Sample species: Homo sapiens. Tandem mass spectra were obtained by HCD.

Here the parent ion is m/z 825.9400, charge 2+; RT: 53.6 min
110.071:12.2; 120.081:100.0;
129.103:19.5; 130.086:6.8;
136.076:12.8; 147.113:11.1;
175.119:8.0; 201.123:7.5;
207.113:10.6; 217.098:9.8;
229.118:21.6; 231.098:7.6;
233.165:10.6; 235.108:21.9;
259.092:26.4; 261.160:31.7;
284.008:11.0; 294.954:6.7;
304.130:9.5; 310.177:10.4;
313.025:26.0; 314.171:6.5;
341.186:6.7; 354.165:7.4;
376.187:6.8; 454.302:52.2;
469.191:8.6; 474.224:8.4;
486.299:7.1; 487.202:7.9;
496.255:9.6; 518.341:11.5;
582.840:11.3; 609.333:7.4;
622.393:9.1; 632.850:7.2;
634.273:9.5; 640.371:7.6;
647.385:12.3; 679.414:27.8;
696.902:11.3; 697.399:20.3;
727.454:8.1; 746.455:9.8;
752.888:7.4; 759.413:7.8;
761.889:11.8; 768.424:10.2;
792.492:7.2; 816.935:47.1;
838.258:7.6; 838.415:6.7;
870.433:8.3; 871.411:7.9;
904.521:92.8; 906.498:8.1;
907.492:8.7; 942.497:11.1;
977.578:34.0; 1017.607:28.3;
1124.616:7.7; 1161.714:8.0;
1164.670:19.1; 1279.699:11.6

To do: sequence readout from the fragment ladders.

The 2+ precursor ion, m/z 825.9400, has neutral mass 1649.865 Da.

y-ion series, C-terminus onward, starting at 19.018 (water plus a proton):
y1 147.113: +128.095 = K
y 518.341: +371.228 = a gap, left open
y 647.385: +129.044 = E
y 746.455: +99.070 = V
y 904.521: +158.066 = a gap consistent with A + S, or G + T
y 1017.607: +113.086 = L/I
y 1164.670: +147.063 = F
y 1279.699: +115.029 = D
Between the last y ion and the whole peptide (MH+): 371.17 = a gap, left open

Reading from the N-terminal end, the b series starts at a proton (1.007):
b2 259.092: +258.085 = perhaps E + E
b4 487.202: +228.110 = a gap consistent with D + L/I, or E + V, or M + P
b5 634.273: +147.071 = F

Joining the ladders at b 259.092 and y 1279.699: 113.09 = L/I

So far the sequence reads {258.085}LDFL{158.066}VE{371.228}K, with masses in place of the unread parts. L stands for leucine or isoleucine, which have the same mass.

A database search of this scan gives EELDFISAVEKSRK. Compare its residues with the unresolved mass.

258.085: EE, 258.085 by calculation
158.066: SA, 158.069 by calculation
371.228: KSR, 371.228 by calculation
Calculated mass 1649.862 Da; observed 1649.865 Da.

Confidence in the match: 0.99
Peaks accounted for:
m/z 120.081: imm F
m/z 904.521: y8
m/z 816.935: prec-H2O^2+
m/z 261.160: internal FI
m/z 1017.607: y9
m/z 259.092: b2
m/z 229.118: internal LD
m/z 129.103: y1-H2O
m/z 1164.670: y10
m/z 647.385: y5
m/z 1279.699: y11
m/z 518.341: y4
m/z 582.840: y10^2+
m/z 696.902: y12^2+
m/z 147.113: y1
m/z 233.165: internal FI-CO
m/z 746.455: y6
m/z 634.273: b5
m/z 469.191: b4-H2O
m/z 487.202: b4
m/z 231.098: a2
m/z 201.123: internal IS
m/z 354.165: b3-H2O
m/z 752.888: b13^2+
m/z 130.086: y1-NH3
m/z 376.187: internal LDF